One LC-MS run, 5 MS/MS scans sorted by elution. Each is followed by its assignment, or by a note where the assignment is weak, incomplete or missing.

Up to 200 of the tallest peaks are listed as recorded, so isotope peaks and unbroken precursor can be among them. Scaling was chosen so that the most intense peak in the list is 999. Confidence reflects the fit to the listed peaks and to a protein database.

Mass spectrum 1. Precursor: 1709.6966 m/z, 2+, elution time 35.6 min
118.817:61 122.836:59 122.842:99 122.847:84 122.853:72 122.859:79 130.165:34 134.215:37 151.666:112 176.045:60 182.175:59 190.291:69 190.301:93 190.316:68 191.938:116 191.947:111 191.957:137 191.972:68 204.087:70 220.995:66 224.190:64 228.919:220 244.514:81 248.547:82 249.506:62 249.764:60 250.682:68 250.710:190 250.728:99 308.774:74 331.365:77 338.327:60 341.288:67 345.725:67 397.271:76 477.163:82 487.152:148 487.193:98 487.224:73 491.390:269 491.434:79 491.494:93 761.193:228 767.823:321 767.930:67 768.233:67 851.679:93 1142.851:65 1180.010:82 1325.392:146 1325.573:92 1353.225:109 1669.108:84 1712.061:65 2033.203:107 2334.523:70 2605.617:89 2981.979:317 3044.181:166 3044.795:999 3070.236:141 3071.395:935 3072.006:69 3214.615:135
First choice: no peptide assigned

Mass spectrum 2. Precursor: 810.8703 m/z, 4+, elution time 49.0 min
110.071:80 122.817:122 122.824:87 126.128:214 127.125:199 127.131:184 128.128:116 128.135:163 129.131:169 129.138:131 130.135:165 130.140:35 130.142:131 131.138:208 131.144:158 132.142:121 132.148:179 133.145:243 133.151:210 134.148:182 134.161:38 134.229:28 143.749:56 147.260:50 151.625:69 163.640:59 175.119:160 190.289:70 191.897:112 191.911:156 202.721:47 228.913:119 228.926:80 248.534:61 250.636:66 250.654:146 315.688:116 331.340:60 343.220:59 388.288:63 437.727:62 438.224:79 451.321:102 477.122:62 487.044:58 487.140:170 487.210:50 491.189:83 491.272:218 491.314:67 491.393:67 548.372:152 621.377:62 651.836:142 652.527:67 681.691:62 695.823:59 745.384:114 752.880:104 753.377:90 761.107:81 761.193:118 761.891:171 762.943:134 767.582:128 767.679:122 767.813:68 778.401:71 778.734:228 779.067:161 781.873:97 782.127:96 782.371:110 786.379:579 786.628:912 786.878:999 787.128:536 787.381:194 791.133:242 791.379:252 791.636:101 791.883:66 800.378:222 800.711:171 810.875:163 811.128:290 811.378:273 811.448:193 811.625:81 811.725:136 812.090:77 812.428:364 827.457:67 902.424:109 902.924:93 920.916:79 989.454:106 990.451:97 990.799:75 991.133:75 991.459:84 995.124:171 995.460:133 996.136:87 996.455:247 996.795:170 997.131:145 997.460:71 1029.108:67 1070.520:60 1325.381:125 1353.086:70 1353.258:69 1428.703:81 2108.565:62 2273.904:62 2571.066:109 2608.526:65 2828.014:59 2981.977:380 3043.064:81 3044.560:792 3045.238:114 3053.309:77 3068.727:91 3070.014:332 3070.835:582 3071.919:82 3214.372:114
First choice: (tmtpro)-QGS(ph)ADSYTSRPSDSDVSLEEDREAVR
Match confidence: 45%
Close rivals: (tmtpro)-QGSADSYTS(ph)RPSDSDVSLEEDREAVR, probability 15%; (tmtpro)-QGSADS(ph)YTSRPSDSDVSLEEDREAVR, probability 10%; (tmtpro)-QGSADSY(ph)TSRPSDSDVSLEEDREAVR, probability 5%; another sequence or form, probability 25%
Fragment assignments (best match): y1 (175.12); y5(2+) (315.69); y6 (745.38); y7(2+) (437.73); y11(2+) (651.84); y13(2+) (752.88); y16(2+) (902.42); b15-H3PO4(2+) (920.92); b18-H3PO4(2+) (1070.52); parent-H3PO4(4+) (786.38); parent(4+) (810.88); reporter ion (126.13); reporter ion (127.13); reporter ion (127.13); reporter ion (128.13); reporter ion (128.14); reporter ion (129.13); reporter ion (129.14); reporter ion (130.14); reporter ion (130.14); reporter ion (130.14); reporter ion (131.14); reporter ion (131.14); reporter ion (132.14); reporter ion (132.15); reporter ion (133.15); reporter ion (133.15); reporter ion (134.15); y13(2+) 13C (753.38); parent-H3PO4(4+) 13C (786.63); parent-H3PO4(4+) 13C2 (786.88); parent-H3PO4(4+) 13C3 (787.13); parent(4+) 13C (811.13); parent(4+) 13C2 (811.38); parent(4+) 13C3 (811.63); y16(2+) 13C (902.92)

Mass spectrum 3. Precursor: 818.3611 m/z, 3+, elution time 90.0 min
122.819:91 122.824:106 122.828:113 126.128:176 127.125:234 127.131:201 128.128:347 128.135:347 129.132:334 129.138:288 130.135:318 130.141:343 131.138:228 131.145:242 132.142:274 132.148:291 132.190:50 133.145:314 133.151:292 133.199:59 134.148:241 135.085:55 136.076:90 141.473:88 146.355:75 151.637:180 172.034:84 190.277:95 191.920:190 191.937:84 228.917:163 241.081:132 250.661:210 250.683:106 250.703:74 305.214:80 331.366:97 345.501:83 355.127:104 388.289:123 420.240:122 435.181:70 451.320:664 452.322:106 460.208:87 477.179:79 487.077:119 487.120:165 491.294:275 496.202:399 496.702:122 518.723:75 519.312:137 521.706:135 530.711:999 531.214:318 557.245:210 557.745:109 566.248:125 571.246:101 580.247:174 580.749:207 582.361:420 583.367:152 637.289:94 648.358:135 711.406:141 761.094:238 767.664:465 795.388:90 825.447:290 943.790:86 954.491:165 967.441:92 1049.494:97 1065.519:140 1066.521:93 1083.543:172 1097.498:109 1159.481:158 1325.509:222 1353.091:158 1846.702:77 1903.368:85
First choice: none found

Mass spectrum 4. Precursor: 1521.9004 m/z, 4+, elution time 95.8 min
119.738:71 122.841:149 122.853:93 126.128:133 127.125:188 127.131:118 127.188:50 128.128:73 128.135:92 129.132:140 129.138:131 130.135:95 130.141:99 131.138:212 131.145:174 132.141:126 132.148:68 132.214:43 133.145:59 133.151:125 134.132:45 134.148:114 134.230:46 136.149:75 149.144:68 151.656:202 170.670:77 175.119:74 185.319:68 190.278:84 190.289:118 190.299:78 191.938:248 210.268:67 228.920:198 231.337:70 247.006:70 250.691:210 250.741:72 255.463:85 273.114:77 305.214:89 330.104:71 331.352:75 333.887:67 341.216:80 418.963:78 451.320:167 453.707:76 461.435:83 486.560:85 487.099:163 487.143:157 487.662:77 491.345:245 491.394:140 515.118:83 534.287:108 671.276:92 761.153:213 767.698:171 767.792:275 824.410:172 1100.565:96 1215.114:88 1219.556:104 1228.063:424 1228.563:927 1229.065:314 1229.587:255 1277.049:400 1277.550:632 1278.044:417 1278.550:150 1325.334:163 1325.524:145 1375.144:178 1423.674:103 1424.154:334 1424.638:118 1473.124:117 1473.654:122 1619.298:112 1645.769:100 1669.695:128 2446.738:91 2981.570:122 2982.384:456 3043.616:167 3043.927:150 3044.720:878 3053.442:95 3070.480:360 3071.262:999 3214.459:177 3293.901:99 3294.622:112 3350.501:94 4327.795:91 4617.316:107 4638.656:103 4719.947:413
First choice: unassigned

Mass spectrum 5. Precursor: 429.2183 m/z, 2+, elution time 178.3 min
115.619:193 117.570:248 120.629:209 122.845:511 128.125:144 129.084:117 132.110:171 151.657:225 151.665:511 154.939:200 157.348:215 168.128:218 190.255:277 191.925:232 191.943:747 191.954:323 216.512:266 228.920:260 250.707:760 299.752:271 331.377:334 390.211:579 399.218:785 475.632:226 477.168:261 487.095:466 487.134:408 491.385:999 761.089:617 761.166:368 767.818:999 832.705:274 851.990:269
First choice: no confident match

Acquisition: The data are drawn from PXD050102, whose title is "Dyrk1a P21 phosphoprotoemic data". organism=Mus musculus. Whole brains snap-frozen, trypsin-digested, fractionated by solid-phase extraction; phosphopeptides enriched by site-specific antibody immunoaffinity (protein A beads); LC-MS/MS on Orbitrap Fusion. Sample details: material: whole brain; time: postnatal day 21; extract: phosphopeptide immunoaffinity enrichment. Proteolytic enzyme: trypsin. Instrument: Orbitrap Fusion; fragmentation: HCD.